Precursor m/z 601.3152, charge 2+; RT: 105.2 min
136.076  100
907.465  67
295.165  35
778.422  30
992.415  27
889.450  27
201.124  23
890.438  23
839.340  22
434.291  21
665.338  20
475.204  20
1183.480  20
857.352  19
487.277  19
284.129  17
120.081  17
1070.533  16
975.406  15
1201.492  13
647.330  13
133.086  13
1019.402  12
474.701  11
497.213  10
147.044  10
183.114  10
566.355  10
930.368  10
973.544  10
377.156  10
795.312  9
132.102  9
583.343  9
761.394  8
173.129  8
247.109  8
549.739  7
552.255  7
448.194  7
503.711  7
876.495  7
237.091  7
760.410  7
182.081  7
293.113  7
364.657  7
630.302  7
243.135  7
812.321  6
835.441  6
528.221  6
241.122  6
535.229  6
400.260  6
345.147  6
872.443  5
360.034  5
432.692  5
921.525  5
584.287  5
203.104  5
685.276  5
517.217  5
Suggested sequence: QHQASILEYL
How sure: 99%
Modifications: none; Calculated mass: 1200.6139 Da; Mass error: +1.6 ppm; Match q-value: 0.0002; Protein's organism: Homo sapiens; Precursor neutral mass: 1200.616 Da; Order not fixed by the main ion series: Q1-S5
Peak identities:
y(1)+	132.102
y(2)+	295.165
b(5)+	552.255
b(6)+	665.338
b(7)+	778.422
b(8)+	907.465
b(9)+	1070.533
b(3)-NH3+	377.156
b(4)-NH3+	448.194
b(5)-NH3+	535.229
b(6)-H2O+	647.330
b(7)-H2O+	760.410
b(7)-NH3+	761.394
b(8)-H2O+	889.450
b(8)-NH3+	890.438
internal SI-CO	173.129
internal SI-H2O	183.114
internal SI	201.124
internal LE	243.135
internal EY	293.113
imm. Y	136.076

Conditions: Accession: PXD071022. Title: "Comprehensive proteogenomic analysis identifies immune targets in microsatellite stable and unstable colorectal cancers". The material is from Homo sapiens. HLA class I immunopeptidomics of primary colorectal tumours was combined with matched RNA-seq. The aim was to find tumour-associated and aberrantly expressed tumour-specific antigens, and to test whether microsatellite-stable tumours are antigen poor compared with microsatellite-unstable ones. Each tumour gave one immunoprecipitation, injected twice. The sample: material: primary tumor tissue (colon); clinical group: colorectal adenocarcinoma; extract: HLA class I peptides (W6/32 immunoprecipitation). No protease step here; the peptides were measured undigested. Spectra were acquired on Orbitrap Ascend.